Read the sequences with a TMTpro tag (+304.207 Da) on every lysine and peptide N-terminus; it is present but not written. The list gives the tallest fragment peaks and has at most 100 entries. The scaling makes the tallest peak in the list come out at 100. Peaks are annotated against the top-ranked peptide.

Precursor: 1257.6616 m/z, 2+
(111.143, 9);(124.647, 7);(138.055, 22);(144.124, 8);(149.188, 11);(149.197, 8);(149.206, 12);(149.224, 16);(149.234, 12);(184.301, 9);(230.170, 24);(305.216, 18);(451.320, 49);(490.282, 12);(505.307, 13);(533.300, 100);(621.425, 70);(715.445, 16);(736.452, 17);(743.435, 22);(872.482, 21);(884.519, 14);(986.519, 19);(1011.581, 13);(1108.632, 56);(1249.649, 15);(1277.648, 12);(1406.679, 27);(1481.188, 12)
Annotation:
| m/z | ion |
|---|---|
| 533.300 | b3 |
| 621.425 | y3 |
| 1108.632 | y8 |
| 451.320 | y1 |
| 1406.679 | b11 |
| 743.435 | b5 |
| 872.482 | b6 |
| 986.519 | b7 |
| 305.216 | cleaved tag |
| 736.452 | y4 |
| 715.445 | a5 |
| 1249.649 | a10 |
| 1011.581 | y7 |
| 505.307 | a3 |
| 1277.648 | b10 |
Leading candidate: GGNPLENSGFEPGAFDGLK - confident
Modified residues: only the fixed ones | Calculated mass: 2513.3047 Da | Precursor mass error: +1.6 ppm | Share of listed intensity explained: 73% | Bonds covered: 10 of 18 | From protein: Biglycan (Bgn, P28653) | Observed mass: 2513.309 Da | Specificity: one end was not made by the enzyme

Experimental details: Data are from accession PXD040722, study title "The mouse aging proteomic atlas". Material from Mus musculus was analysed. Experimental condition: strain: C57BL/6J; genotype: wild type; mixed in run: ages 6, 15, 24 and 30 months. The peptides result from digestion with trypsin. These spectra were measured on Orbitrap Fusion Lumos.